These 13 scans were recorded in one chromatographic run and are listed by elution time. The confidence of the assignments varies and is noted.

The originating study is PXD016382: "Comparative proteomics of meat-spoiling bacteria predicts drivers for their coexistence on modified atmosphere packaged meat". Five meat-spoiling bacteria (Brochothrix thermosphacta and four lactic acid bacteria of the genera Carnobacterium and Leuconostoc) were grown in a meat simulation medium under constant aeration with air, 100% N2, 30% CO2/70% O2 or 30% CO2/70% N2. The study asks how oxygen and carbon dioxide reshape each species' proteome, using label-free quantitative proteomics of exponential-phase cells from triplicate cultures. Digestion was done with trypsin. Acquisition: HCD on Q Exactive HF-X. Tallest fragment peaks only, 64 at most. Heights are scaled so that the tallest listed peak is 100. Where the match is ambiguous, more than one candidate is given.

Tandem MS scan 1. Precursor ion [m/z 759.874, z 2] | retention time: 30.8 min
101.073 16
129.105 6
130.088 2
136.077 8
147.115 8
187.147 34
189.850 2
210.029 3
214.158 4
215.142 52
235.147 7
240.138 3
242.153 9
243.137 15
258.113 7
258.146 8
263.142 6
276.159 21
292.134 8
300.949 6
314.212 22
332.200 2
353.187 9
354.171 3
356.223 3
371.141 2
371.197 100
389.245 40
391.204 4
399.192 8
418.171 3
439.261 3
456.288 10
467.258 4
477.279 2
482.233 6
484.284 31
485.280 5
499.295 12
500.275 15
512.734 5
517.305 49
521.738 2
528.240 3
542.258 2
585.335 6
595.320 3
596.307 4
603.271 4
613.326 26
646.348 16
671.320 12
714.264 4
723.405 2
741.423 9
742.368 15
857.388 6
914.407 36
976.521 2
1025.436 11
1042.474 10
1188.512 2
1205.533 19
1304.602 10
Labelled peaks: 101.073 -> Q immonium, 129.105 -> y(1)-H2O, 130.088 -> y(1)-NH3, 136.077 -> Y immonium, 147.115 -> y(1), 187.147 -> a(2), 215.142 -> b(2), 314.212 -> b(3), 332.200 -> y(3), 391.204 -> internal VYQ, 477.279 -> b(4), 512.734 -> y(11)-H2O++, 521.738 -> y(11)++, 603.271 -> y(12)++, 671.320 -> y(7), 857.388 -> y(9), 914.407 -> y(10), 1025.436 -> y(11)-NH3, 1042.474 -> y(11), 1188.512 -> y(12)-NH3, 1205.533 -> y(12), 1304.602 -> y(13)
Suggested sequence: TIVYQGDAGN(-nh3)GQNAK (45%); alternatively TIVYQGDAGNGQ(-nh3)NAK (20%); alternatively TIVYQGDAGNGQN(-nh3)AK (5%)

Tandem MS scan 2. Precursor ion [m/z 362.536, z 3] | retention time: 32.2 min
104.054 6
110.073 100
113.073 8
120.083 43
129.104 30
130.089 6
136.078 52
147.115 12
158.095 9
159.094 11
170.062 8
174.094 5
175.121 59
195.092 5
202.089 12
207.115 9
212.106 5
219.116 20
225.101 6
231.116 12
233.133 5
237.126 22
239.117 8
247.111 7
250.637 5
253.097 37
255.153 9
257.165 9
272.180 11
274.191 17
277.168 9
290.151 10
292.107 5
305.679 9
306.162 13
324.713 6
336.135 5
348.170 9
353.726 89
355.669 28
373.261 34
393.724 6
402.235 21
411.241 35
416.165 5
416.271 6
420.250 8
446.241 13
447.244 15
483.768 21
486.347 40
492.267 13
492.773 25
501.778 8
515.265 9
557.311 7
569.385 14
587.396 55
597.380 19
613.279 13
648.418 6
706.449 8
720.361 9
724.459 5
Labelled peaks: no ion series assigned
Suggested sequence: no peptide assigned

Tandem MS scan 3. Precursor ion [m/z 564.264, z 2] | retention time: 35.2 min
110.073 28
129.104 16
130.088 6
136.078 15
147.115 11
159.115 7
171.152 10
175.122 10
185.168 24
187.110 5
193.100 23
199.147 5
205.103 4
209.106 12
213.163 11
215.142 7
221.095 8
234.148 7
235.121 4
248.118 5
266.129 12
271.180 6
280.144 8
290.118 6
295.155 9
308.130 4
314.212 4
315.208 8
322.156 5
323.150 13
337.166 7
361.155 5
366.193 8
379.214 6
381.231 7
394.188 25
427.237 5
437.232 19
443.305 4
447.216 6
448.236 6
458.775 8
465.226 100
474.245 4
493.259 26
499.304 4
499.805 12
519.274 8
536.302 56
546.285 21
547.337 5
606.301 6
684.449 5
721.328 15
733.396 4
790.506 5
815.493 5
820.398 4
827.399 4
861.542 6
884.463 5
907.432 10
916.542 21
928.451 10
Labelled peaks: 129.104 -> y(1)-H2O, 130.088 -> y(1)-NH3, 136.078 -> Y immonium, 147.115 -> y(1), 193.100 -> a(2), 221.095 -> b(2), 290.118 -> b(3)-H2O, 308.130 -> b(3), 606.301 -> y(6), 721.328 -> y(7), 820.398 -> y(8), 907.432 -> y(9)
Suggested sequence: GYSVDGAMAEK (90%)
Modifications: none | Cleavages seen: 5 of 10

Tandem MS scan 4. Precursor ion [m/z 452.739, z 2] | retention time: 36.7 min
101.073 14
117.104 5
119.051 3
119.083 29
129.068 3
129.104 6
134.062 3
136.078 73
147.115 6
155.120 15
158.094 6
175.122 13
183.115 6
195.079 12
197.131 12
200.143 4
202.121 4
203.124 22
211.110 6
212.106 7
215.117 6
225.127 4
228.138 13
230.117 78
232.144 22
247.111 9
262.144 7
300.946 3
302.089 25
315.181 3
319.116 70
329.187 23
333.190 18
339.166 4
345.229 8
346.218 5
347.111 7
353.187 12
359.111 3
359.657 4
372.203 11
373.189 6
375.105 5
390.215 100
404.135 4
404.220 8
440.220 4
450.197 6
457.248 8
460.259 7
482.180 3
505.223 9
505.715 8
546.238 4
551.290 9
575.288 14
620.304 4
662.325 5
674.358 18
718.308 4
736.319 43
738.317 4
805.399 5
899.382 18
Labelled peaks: 158.094 -> y(1)-NH3, 175.122 -> y(1), 203.124 -> a(2), 215.117 -> y(2)-NH3, 232.144 -> y(2), 345.229 -> y(3), 460.259 -> y(4), 575.288 -> y(5), 674.358 -> y(6), 805.399 -> y(7)
Suggested sequence: VMVN(deam)DLGR (90%)
Modifications: deamidation on N4 | Cleavages seen: 7 of 7 | Protein match: Translation initiation factor IF-2 (infB, A0A1D2K5S3)

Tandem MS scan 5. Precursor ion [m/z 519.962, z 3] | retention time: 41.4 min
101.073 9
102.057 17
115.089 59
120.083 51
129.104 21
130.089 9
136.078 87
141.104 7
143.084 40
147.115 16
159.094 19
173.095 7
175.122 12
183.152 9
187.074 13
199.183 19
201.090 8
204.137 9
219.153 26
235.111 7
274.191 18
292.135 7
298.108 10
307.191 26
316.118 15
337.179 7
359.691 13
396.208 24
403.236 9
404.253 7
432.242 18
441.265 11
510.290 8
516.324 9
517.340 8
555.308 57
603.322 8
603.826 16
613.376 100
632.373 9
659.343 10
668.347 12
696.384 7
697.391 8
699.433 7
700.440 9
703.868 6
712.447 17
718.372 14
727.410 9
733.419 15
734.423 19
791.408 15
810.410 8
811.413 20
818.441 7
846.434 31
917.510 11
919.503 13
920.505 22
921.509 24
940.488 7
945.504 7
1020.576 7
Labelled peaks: 101.073 -> Q immonium, 102.057 -> E immonium, 120.083 -> b(2)-NH3++, 136.078 -> Y immonium, 175.122 -> y(1), 274.191 -> y(2), 307.191 -> y(5)++, 359.691 -> b(7)++, 403.236 -> y(3), 441.265 -> b(5), 516.324 -> y(4), 555.308 -> b(6), 613.376 -> y(5), 712.447 -> y(6), 718.372 -> b(7), 818.441 -> a(8), 846.434 -> b(8), 917.510 -> a(9), 945.504 -> b(9)
Suggested sequence: RVGGANYQVPIEVR (99%)
Modifications: none | Cleavages seen: 9 of 13 | Protein match: Small ribosomal subunit protein uS7 (rpsG, A0A1D2LJ94)

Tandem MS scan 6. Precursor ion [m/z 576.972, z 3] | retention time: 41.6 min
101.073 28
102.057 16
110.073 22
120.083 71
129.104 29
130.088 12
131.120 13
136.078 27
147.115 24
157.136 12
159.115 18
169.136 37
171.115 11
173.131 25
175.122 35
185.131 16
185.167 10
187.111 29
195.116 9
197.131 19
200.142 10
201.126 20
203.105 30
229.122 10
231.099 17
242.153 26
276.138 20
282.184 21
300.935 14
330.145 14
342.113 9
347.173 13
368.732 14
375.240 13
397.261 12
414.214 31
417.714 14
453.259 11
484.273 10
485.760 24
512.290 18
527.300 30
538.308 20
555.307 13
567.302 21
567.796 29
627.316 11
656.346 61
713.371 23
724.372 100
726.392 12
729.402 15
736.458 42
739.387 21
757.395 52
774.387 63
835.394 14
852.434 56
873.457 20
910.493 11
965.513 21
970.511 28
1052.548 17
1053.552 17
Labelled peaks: 101.073 -> Q immonium, 102.057 -> E immonium, 110.073 -> H immonium, 120.083 -> F immonium, 129.104 -> y(1)-H2O, 130.088 -> y(1)-NH3, 147.115 -> y(1), 397.261 -> y(3), 414.214 -> b(3), 485.760 -> y(8)++, 512.290 -> y(4), 527.300 -> b(4), 627.316 -> y(5), 656.346 -> b(5), 729.402 -> a(6), 739.387 -> b(6)-H2O, 757.395 -> b(6), 774.387 -> y(6), 873.457 -> y(7), 970.511 -> y(8), 1053.552 -> y(9)-H2O
Suggested sequence: RQELETPVFDDHIK at M+2 (99%)
Modifications: none | Cleavages seen: 10 of 13

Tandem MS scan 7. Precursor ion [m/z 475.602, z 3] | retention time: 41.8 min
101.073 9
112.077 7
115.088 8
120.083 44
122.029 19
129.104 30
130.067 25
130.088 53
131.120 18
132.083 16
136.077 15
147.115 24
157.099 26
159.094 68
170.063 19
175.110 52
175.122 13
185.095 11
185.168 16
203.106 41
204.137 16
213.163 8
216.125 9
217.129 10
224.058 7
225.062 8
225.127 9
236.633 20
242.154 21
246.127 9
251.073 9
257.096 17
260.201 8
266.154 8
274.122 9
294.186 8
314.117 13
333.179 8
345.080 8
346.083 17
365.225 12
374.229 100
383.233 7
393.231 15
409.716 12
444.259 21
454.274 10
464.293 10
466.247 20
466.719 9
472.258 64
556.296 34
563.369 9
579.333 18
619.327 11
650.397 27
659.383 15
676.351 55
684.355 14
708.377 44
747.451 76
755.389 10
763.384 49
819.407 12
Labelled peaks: 101.073 -> Q immonium, 120.083 -> F immonium, 136.077 -> Y immonium, 175.122 -> y(1), 393.231 -> y(3), 556.296 -> y(4), 684.355 -> y(5), 755.389 -> y(6)
Suggested sequence: TKQPTIAQYAFR at M+1 (75%)

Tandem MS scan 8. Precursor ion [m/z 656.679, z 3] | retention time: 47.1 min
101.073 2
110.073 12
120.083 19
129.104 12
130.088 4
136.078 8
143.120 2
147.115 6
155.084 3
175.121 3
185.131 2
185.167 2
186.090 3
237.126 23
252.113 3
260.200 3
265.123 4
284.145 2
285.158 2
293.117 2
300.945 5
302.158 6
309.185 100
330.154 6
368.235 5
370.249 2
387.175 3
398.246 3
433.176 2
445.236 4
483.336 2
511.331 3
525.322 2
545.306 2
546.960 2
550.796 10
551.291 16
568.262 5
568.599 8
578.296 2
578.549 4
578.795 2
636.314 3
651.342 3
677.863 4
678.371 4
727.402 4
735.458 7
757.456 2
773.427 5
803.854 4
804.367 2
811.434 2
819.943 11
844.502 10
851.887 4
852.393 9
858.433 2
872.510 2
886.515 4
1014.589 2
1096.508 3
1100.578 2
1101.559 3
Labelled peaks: 101.073 -> Q immonium, 110.073 -> H immonium, 129.104 -> y(1)-H2O, 130.088 -> y(1)-NH3, 147.115 -> y(1), 285.158 -> internal GQV, 302.158 -> a(3), 330.154 -> b(3), 368.235 -> y(6)++, 387.175 -> b(4), 398.246 -> internal IGQV, 525.322 -> y(4), 550.796 -> y(9)-H2O++, 551.291 -> y(9)-NH3++, 677.863 -> y(11)++, 678.371 -> y(11)++ 13C, 727.402 -> y(12)++, 735.458 -> y(6), 811.434 -> y(14)-NH3++, 819.943 -> y(14)++, 1096.508 -> b(10), 1100.578 -> y(9)-H2O, 1101.559 -> y(9)-NH3
Suggested sequence: (fo)-MGIGQVHVMDHPLIQHK (85%)
Modifications: formylation on the N-terminus | Cleavages seen: 8 of 16 | Protein match: Uracil phosphoribosyltransferase (upp, A0A2X0SG18)

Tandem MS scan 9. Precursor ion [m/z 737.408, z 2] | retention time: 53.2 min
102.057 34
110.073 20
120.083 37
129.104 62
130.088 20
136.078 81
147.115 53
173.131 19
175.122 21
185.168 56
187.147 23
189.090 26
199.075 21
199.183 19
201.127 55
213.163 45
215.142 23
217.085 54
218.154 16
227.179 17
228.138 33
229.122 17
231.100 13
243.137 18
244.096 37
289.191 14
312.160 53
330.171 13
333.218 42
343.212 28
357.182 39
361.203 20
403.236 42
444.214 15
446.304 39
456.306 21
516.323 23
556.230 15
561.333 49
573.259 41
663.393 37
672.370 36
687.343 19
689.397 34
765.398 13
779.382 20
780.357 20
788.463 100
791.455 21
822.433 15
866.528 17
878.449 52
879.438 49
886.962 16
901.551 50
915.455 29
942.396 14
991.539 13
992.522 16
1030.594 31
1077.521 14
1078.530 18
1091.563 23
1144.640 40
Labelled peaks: 102.057 -> E immonium, 129.104 -> y(1)-H2O, 130.088 -> y(1)-NH3, 147.115 -> y(1), 189.090 -> a(2), 199.075 -> b(2)-H2O, 217.085 -> b(2), 312.160 -> b(3)-H2O, 330.171 -> b(3), 333.218 -> y(3), 357.182 -> internal LNE, 444.214 -> b(4), 446.304 -> y(4), 556.230 -> b(5)-NH3, 561.333 -> y(5), 573.259 -> b(5), 672.370 -> y(6)-NH3, 689.397 -> y(6), 788.463 -> y(7), 901.551 -> y(8), 1030.594 -> y(9), 1144.640 -> y(10)
Suggested sequence: DTLNEIVQN(deam)LSVK (99%)
Modifications: deamidation on N9 | Cleavages seen: 10 of 12 | Protein match: Chaperone protein DnaK (dnaK, A0A1D2KP24)

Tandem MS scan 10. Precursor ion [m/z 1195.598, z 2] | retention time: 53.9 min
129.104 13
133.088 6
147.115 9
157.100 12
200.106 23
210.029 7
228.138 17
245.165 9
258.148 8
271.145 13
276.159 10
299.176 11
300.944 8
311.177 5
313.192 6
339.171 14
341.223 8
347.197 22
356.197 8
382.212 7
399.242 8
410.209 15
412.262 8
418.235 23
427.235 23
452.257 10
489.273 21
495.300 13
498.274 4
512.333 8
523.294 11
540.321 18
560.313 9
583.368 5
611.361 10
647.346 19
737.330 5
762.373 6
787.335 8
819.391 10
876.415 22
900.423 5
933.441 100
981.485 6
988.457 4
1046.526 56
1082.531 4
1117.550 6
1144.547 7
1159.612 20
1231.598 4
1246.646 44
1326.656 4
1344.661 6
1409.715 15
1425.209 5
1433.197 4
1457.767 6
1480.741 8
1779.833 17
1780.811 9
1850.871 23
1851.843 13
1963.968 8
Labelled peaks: 129.104 -> a(2), 147.115 -> y(1), 157.100 -> b(2), 200.106 -> internal AQ, 228.138 -> b(3), 258.148 -> y(2)-H2O, 271.145 -> internal AQA, 276.159 -> y(2), 299.176 -> internal VAQ, 313.192 -> internal QAL, 339.171 -> b(4)-NH3, 341.223 -> internal IIGG, 347.197 -> y(3), 356.197 -> b(4), 399.242 -> a(5), 410.209 -> b(5)-NH3, 418.235 -> y(4), 427.235 -> b(5), 489.273 -> y(5), 523.294 -> b(6)-NH3, 540.321 -> b(6), 560.313 -> y(6), 583.368 -> a(7), 611.361 -> b(7), 647.346 -> y(7), 762.373 -> y(8), 819.391 -> y(9), 876.415 -> y(10), 933.441 -> y(11), 981.485 -> b(11), 1046.526 -> y(12), 1117.550 -> y(24)++, 1144.547 -> b(12), 1159.612 -> y(13), 1246.646 -> y(14), 1326.656 -> b(14)-H2O, 1344.661 -> b(14), 1409.715 -> y(15), 1480.741 -> y(16), 1779.833 -> y(19), 1850.871 -> y(20), 1963.968 -> y(21)
Suggested sequence: GVAQALAD(-h2o)SDAYSIIGGGDSAAAAEK (35%); alternatively GVAQALADSD(-h2o)AYSIIGGGDSAAAAEK (35%); alternatively GVAQALADS(-h2o)DAYSIIGGGDSAAAAEK (20%)
Protein match: Phosphoglycerate kinase (pgk, A0A1D2KJJ8)

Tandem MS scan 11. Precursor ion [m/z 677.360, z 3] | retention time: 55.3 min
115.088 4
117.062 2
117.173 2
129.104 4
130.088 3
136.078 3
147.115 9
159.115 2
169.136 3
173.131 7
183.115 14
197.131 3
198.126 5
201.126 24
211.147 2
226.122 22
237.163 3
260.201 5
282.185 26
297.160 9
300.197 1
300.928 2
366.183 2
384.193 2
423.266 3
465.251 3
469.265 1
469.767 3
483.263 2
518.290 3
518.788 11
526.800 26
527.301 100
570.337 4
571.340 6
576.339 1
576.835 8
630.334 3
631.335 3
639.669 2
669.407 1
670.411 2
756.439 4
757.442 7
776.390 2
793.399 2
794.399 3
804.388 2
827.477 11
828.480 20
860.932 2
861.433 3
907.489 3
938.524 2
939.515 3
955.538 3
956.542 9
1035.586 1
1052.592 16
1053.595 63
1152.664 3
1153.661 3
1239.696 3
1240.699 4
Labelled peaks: 130.088 -> y(1)-NH3, 147.115 -> y(1), 211.147 -> b(2), 804.388 -> y(14)++, 860.932 -> y(15)++, 861.433 -> y(15)++ 13C
Suggested sequence: LPVISC(cam)N(deam)GALIRDWETGK (30%)

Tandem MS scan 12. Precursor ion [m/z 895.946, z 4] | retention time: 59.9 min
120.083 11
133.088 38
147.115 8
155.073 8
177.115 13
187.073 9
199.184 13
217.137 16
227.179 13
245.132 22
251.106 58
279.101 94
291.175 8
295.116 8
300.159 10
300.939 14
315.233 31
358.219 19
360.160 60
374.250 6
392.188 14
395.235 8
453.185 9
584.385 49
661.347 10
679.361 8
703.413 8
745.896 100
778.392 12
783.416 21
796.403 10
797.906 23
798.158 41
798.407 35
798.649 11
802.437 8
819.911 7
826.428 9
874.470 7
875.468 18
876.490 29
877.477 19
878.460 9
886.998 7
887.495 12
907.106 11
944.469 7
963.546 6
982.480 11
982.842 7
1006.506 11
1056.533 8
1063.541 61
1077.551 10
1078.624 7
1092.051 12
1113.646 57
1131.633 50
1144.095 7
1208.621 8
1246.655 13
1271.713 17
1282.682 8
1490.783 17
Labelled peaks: 120.083 -> F immonium, 147.115 -> y(1), 251.106 -> a(2), 279.101 -> b(2), 358.219 -> internal IPF, 374.250 -> internal FLI, 392.188 -> b(3), 703.413 -> y(6), 797.906 -> y(29)++++, 798.158 -> y(29)++++ 13C, 798.407 -> y(29)++++ 13C2, 875.468 -> y(8), 944.469 -> y(26)+++, 1006.506 -> y(9), 1063.541 -> y(29)+++, 1077.551 -> y(10)
Suggested sequence: DYIPFLIGHAGTESLDHYLTMQAMGDSLNNKK at M+1 (45%); alternatively DYIPFLIGHAGTESLDHYLTMQ(deam)AMGDSLNNKK (45%)
Protein match: Protein DltD (dltD, A0A291KH91)

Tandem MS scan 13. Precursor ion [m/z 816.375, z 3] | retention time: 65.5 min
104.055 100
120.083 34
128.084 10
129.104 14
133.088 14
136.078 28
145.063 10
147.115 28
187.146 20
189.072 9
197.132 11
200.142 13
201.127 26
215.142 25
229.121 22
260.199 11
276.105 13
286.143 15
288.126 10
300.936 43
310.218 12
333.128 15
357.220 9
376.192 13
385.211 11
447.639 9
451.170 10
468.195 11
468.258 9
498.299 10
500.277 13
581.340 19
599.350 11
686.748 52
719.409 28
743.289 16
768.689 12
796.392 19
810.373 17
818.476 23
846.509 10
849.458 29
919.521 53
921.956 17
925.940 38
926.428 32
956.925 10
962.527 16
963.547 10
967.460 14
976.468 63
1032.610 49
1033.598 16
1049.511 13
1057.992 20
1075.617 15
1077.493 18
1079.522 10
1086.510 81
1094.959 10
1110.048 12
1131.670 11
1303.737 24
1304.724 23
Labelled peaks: 104.055 -> M immonium, 120.083 -> F immonium, 129.104 -> y(1)-H2O, 136.078 -> Y immonium, 145.063 -> b(2), 147.115 -> y(1), 189.072 -> internal GM, 201.127 -> internal SI, 229.121 -> internal DL, 260.199 -> y(2), 276.105 -> b(3), 333.128 -> b(4), 810.373 -> precursor-H2O+++, 849.458 -> y(7), 925.940 -> y(16)++, 967.460 -> y(17)-H2O++, 976.468 -> y(17)++, 1057.992 -> y(18)++, 1075.617 -> y(9), 1077.493 -> y(19)-H2O++, 1086.510 -> y(19)++
Suggested sequence: SGMGYTGSDSIYDLIENAQFIK, carrying a calcium ion in place of two protons (+37.947 Da) at an undetermined site (40%)